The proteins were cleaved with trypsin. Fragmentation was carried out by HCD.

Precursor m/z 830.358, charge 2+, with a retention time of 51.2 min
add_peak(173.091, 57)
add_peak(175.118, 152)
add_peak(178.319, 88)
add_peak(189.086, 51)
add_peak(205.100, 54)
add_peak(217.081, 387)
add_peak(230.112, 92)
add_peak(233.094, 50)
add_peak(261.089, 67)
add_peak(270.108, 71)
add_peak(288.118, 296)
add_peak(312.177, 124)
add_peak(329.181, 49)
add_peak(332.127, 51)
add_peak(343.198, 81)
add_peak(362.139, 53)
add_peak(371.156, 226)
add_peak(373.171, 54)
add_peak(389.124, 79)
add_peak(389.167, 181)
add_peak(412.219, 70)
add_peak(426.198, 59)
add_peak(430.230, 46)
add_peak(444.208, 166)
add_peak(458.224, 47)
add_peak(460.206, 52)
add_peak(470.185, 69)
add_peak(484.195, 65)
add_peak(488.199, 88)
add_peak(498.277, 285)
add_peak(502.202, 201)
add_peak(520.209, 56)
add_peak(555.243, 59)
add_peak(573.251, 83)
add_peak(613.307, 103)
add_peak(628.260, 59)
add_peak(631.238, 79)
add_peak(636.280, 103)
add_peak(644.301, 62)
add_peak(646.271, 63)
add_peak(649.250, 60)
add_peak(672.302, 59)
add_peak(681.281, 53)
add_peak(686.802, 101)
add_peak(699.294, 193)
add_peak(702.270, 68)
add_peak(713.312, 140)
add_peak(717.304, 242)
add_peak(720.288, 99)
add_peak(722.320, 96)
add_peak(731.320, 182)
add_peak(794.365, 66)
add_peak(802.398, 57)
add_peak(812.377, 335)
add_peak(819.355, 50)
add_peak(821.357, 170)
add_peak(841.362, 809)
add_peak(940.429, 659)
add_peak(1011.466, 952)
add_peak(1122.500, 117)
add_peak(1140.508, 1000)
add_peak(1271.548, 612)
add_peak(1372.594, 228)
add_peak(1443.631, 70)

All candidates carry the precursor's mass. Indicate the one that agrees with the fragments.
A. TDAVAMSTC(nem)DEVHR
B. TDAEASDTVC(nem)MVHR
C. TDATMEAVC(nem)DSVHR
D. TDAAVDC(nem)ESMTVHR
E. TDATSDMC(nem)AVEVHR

Candidate C: TDATMEAVC(nem)DSVHR. Per candidate, the matched b and y ions number 9 for A, 9 for B, 21 for C, 10 for D and 11 for E.

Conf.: high
Fragment ions:
AT internal: 173.091
y1: 175.118
a2: 189.086
TM-28 internal: 205.100
b2: 217.081
TM internal: 233.094
ME internal: 261.089
b3-18: 270.108
b3: 288.118
y2: 312.177
MEA internal: 332.127
TME internal: 362.139
b4-18: 371.156
b4: 389.167
y4: 498.277
b5: 520.209
y5: 613.307
b6-18: 631.238
y10^2: 636.280
b6: 649.250
y11^2: 686.802
b7-18: 702.270
y12-18^2: 713.312
b7: 720.288
y12^2: 722.320
b8: 819.355
parent-18^2: 821.357
y6: 841.362
y7: 940.429
y8: 1011.466
y9-18: 1122.500
y9: 1140.508
y10: 1271.548
y11: 1372.594
y12: 1443.631